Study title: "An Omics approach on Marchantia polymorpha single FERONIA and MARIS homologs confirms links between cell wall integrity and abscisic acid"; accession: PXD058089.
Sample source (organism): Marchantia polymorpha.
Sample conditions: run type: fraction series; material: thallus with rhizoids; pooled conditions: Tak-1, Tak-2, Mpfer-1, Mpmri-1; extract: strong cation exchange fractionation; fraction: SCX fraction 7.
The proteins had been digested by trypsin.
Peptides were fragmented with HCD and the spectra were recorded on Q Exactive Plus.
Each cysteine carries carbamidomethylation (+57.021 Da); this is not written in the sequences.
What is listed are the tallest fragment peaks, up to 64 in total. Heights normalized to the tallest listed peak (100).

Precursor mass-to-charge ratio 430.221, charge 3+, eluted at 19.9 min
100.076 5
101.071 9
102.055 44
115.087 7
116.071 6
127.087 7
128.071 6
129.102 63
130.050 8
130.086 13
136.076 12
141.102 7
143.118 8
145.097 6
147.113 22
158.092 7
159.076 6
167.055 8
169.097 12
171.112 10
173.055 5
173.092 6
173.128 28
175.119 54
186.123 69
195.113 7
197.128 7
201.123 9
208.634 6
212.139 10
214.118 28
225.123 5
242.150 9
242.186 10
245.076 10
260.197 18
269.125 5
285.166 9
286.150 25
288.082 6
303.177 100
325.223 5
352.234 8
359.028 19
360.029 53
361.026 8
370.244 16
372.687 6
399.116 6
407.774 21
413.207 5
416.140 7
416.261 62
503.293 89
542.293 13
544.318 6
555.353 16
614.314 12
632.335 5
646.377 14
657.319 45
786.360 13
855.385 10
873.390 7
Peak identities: 175.12: y1 +R, 303.18: y2 +Q, 416.26: y3 +I, 208.63: y3++, 503.29: y4 +S, 632.34: y5 +E, 242.19: b2 +KL, 370.24: b3 +Q, 542.29: b5 +GD, 657.32: b6 +D, 786.36: b7 +E, 873.39: b8 +S, 158.09: y1-NH3, 285.17: y2-H2O, 286.15: y2-NH3, 352.23: b3-H2O, 855.39: b8-H2O, 173.06: internal-GD, 173.13: internal-SI-CO, 201.12: internal-SI, 242.15: internal-LQ, 245.08: internal-DE, 288.08: internal-GDD, 416.14: internal-QGDD, 101.07: imm. Q, 102.06: imm. E
Peptide candidates:
#1 KLQGDDESIQR | 0.99
Calculated mass: 1287.6419 Da | Share of listed intensity explained: 53% | Organism: Marchantia polymorpha | Precursor neutral mass: 1287.641 Da | Residues whose order the peaks leave open: K1-L2, G4-D5